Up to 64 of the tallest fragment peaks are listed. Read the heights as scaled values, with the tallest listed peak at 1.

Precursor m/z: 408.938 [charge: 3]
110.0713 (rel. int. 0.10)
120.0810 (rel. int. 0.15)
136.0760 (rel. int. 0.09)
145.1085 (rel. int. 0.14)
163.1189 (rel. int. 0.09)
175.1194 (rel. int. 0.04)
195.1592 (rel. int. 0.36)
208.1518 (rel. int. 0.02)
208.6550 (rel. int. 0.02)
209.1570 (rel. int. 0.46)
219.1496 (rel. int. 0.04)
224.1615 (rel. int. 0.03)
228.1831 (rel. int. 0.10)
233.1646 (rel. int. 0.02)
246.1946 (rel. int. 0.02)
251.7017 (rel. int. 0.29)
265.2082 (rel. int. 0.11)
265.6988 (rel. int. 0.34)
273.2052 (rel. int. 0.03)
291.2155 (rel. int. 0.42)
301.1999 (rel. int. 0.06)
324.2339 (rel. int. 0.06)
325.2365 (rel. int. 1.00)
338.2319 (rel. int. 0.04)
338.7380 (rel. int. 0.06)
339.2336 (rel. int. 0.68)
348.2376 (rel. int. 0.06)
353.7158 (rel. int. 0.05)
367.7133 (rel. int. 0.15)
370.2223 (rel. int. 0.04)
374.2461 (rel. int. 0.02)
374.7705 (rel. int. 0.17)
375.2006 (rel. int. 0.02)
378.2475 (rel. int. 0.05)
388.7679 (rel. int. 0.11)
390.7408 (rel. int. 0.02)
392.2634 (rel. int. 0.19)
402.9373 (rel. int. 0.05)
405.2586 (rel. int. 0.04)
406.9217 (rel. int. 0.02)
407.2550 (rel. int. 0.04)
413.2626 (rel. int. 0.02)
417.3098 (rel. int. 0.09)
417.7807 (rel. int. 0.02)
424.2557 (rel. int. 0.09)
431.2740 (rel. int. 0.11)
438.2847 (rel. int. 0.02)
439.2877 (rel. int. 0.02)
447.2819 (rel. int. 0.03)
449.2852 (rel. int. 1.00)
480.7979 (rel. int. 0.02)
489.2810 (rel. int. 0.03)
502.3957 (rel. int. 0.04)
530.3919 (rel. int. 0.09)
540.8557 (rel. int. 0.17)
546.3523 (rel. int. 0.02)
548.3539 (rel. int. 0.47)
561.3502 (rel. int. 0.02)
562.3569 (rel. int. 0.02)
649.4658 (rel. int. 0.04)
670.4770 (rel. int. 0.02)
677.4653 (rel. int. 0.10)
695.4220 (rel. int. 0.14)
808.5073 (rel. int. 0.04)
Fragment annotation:
291.2155  y1 +K[iTRAQ4plex]
392.2634  y2 +T
449.2852  y3 +G
548.3539  y4 +V
695.4220  y5 +F
808.5073  y6 +I
417.3098  b1 +[iTRAQ4plex]-K[iTRAQ4plex]
209.1570  b1^2
530.3919  b2 +I
265.6988  b2^2
677.4653  b3 +F
339.2336  b3^2
388.7679  b4^2 +V
273.2052  y1-18
431.2740  y3-18
502.3957  a2
649.4658  a3
402.9373  parent-18^3
120.0810  F immonium
145.1085  cleaved tag
First choice: [iTRAQ4plex]-K[iTRAQ4plex]IFVGTK[iTRAQ4plex]
Posterior probability: 0.99
Next best: none found
Protein's organism: Homo sapiens | Stretches of unproven order: none

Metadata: This one is from Homo sapiens. Conditions of this sample: strain: HCT116; material: cells; health: colorectal cancer; itraq mix: metastatic clone (116, 117) vs non-metastatic parent clone (114, 115). enzyme=trypsin. Acquisition instrument: LTQ Orbitrap Velos.